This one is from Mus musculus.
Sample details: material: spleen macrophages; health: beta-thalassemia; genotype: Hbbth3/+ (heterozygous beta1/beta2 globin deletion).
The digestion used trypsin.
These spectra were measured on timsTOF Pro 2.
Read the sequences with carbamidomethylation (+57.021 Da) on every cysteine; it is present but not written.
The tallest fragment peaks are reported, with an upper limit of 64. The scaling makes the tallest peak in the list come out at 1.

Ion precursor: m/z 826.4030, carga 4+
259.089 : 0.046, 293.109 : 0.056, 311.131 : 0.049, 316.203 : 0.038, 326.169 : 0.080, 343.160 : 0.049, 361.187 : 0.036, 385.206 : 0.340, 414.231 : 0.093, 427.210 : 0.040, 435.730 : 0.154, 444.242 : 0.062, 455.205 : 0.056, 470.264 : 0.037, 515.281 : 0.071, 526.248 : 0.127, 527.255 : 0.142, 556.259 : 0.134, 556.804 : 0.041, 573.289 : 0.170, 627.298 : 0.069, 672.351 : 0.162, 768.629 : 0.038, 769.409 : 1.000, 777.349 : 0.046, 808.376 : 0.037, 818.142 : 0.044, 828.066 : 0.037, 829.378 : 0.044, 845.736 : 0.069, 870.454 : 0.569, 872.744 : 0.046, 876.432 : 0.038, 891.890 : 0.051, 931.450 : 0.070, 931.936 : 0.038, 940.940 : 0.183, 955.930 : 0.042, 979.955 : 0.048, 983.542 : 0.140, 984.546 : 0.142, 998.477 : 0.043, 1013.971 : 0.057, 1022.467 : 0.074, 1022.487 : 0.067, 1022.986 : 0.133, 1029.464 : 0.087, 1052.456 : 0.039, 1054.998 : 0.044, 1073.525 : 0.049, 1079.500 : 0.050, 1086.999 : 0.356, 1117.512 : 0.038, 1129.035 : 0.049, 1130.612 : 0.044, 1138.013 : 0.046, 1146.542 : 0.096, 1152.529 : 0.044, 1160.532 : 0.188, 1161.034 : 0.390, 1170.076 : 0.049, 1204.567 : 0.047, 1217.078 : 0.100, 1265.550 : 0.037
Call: VDKATFM(ox)VGSYGPRPEEYEFLTPVEEAPK (prob. 90%)
Mods: oxidation on M7; Precursor error: -0.7 ppm; Intensity explained: 71%; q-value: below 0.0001; Species: Mus musculus; Measured neutral mass: 3301.583 Da
Identified fragments: b3-17 = 326.17 | y7(2+) = 385.21 | b4 = 414.23 | y8(2+) = 435.73 | y4 = 444.24 | b5 = 515.28 | int(PVEEA) = 526.25 | y5-17 = 556.26 | y10-18(2+) = 556.80 | y5 = 573.29 | y6 = 672.35 | y7 = 769.41 | y8 = 870.45 | b16(2+) = 876.43 | b17-18(2+) = 931.94 | b17(2+) = 940.94 | y9 = 983.54 | y9+i = 984.55 | b18-17(2+) = 1013.97 | b18(2+) = 1022.49 | b18(2+)+i = 1022.99 | b19(2+) = 1087.00 | y10 = 1130.61 | b20(2+) = 1160.53 | y20-17(2+) = 1161.03 | b21(2+) = 1217.08